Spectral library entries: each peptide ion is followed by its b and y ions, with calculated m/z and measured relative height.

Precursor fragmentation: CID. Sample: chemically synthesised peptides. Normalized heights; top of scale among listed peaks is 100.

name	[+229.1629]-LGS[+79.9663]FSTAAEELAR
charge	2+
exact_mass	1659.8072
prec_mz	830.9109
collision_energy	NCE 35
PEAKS
1094.548 100 <y_10>
488.283 33 <y_4>
947.479 31 <y_9>
759.400 29 <y_7>
860.447 29 <y_8>
688.362 21 <y_6>
343.254 18 <b_1>
359.240 18 <y_3>
617.325 18 <y_5>
1173.539 14 <b_9>
400.276 13 <b_2>
1302.582 13 <b_10>
801.375 10 <b_5>
1044.496 7 <b_8>
1486.703 7 <b_12>
659.787 6 <y_12^2>
1318.568 6 <y_12>
1415.666 5 <b_11>
474.243 3 <y_9^2>
714.343 3 <b_4>
973.459 3 <b_7>
1261.546 3 <y_11>
246.156 2 <y_2>
547.777 2 <y_10^2>
567.274 2 <b_3>
631.277 2 <y_11^2>

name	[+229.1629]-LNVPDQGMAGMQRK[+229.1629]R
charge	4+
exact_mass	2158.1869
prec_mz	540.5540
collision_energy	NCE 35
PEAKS
464.590 100 <y_10^3>
632.352 53 <y_9^2>
556.366 46 <b_3>
768.445 27 <b_5>
457.297 24 <b_2>
696.382 22 <y_10^2>
502.803 20 <y_6^2>
802.422 20 <y_12^2>
753.895 17 <y_11^2>
603.842 16 <y_8^2>
662.366 8 <b_14^3>
421.904 5 <y_9^3>
953.525 5 <b_7>
230.164 4 <y_3^3>
402.897 4 <y_8^3>
688.478 4 <y_3>
343.254 3 <b_1>
175.119 2 <y_1>
359.217 2 <y_7^3>
474.292 2 <y_5^2>
535.283 2 <y_12^3>
568.306 2 <y_13^3>
653.418 2 <b_4>
606.321 1 <y_14^3>
908.977 1 <y_14^2>

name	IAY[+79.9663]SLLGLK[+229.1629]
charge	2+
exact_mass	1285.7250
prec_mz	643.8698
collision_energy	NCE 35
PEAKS
546.381 100 <y_3>
376.276 62 <y_1>
659.465 38 <y_4>
741.358 33 <b_6>
489.360 27 <y_2>
911.464 27 <b_8>
628.274 24 <b_5>
798.380 16 <b_7>
428.158 12 <b_3>
859.581 9 <y_6>
515.190 8 <b_4>
772.549 7 <y_5>
551.809 4 <y_7^2>
587.328 4 <y_8^2>
1102.611 2 <y_7>

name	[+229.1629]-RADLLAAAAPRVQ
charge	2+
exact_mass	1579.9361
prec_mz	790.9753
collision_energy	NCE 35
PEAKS
1009.615 100 <y_10>
668.407 86 <b_11^2>
572.335 78 <b_3>
1082.652 34 <b_9>
717.941 32 <b_12^2>
1195.679 21 <y_12>
1011.615 20 <b_8>
386.271 12 <b_1>
712.410 12 <y_7>
541.830 11 <b_9^2>
499.299 10 <y_4>
783.447 10 <y_8>
896.531 10 <y_9>
506.311 8 <b_8^2>
1124.642 8 <y_11>
641.373 7 <y_6>
685.419 7 <b_4>
869.541 7 <b_6>
940.578 7 <b_7>
570.336 6 <y_5>
457.308 4 <b_2>
470.793 4 <b_7^2>
798.503 3 <b_5>
435.274 2 <b_6^2>
505.311 2 <y_10^2>
356.709 1 <y_7^2>
590.356 1 <b_10^2>

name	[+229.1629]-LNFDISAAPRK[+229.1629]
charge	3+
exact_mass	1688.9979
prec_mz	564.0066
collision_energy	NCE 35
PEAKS
486.314 100 <y_7^2>
719.393 40 <b_4>
674.383 15 <y_10^2>
376.276 4 <y_1>
315.218 3 <y_3^2>
343.254 3 <b_1>
457.297 3 <b_2>
617.361 3 <y_9^2>
429.772 2 <y_6^2>
543.827 2 <y_8^2>
604.366 2 <b_3>
832.477 2 <b_5>
990.546 2 <b_7>
1061.583 2 <b_8>
350.737 1 <y_4^2>
386.256 1 <y_5^2>
629.430 1 <y_3>
657.872 1 <b_10^2>
858.536 1 <y_6>
919.509 1 <b_6>

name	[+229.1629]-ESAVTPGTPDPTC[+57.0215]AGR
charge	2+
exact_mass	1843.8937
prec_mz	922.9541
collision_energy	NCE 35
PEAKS
661.309 100 <y_6>
1184.600 62 <b_10>
717.398 33 <b_5>
1128.510 28 <y_11>
616.350 21 <b_4>
517.282 13 <b_3>
1229.558 10 <y_12>
873.388 8 <y_8>
972.520 8 <b_8>
1328.626 7 <y_13>
446.245 5 <b_2>
359.213 4 <b_1>
516.232 4 <y_10^2>
1031.458 4 <y_10>
871.472 3 <b_7>
1486.695 3 <y_15>
615.283 2 <y_12^2>
664.817 2 <y_13^2>
700.335 2 <y_14^2>
1399.663 2 <y_14>
1670.789 2 <b_15>
487.722 1 <y_9^2>
776.336 1 <y_7>
814.451 1 <b_6>
974.436 1 <y_9>

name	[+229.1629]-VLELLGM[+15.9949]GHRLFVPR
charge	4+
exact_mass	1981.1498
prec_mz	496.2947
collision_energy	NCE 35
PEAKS
593.319 100 <y_10^2>
649.861 60 <y_11^2>
684.449 53 <b_4>
433.577 45 <y_11^3>
571.365 39 <b_3>
395.882 23 <y_10^3>
471.271 22 <y_12^3>
564.808 19 <y_9^2>
706.403 11 <y_12^2>
442.323 9 <b_2>
491.291 7 <y_8^2>
462.780 6 <y_7^2>
376.875 5 <y_9^3>
394.250 5 <y_6^2>
451.262 5 <b_10^3>
797.533 5 <b_5>
329.239 3 <b_1>
537.980 3 <b_12^3>
598.339 3 <b_9^2>
371.240 2 <y_3>
488.957 2 <b_11^3>
518.309 2 <y_4>
631.393 2 <y_5>
676.390 2 <b_10^2>
854.555 2 <b_6>

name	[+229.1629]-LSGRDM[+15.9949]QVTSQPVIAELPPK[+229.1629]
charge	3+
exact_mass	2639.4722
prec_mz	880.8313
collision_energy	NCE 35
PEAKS
570.381 100 <y_3>
1036.056 92 <b_17^2>
979.514 41 <b_16^2>
376.276 38 <y_1>
822.932 27 <b_13^2>
724.872 25 <b_11^2>
683.465 19 <y_4>
473.328 12 <y_2>
812.508 12 <y_5>
914.993 11 <b_15^2>
1192.750 9 <y_9>
1448.736 9 <b_11>
996.629 8 <y_7>
773.398 6 <b_12^2>
1233.646 6 <b_9>
758.436 5 <b_5>
1132.598 5 <b_8>
285.694 3 <y_3^2>
596.879 3 <y_9^2>
660.908 3 <y_10^2>
868.511 3 <y_14^2>
883.545 3 <y_6>
1084.583 3 <b_18^2>
1133.109 3 <b_19^2>
1149.620 3 <y_19^2>
343.254 2 <b_1>
754.948 2 <y_12^2>

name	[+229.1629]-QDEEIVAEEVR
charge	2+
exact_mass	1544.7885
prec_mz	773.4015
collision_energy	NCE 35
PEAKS
473.256 100 <b_2>
1073.547 95 <y_9>
844.425 72 <b_5>
731.341 70 <b_4>
943.493 65 <b_6>
944.505 62 <y_8>
1272.616 49 <b_9>
1188.574 44 <y_10>
815.462 41 <y_7>
1143.573 37 <b_8>
1014.531 35 <b_7>
603.310 29 <y_5>
602.298 27 <b_3>
1371.684 27 <b_10>
702.378 23 <y_6>
274.187 20 <y_2>
358.229 20 <b_1>
403.230 20 <y_3>
532.273 9 <y_4>
594.791 1 <y_10^2>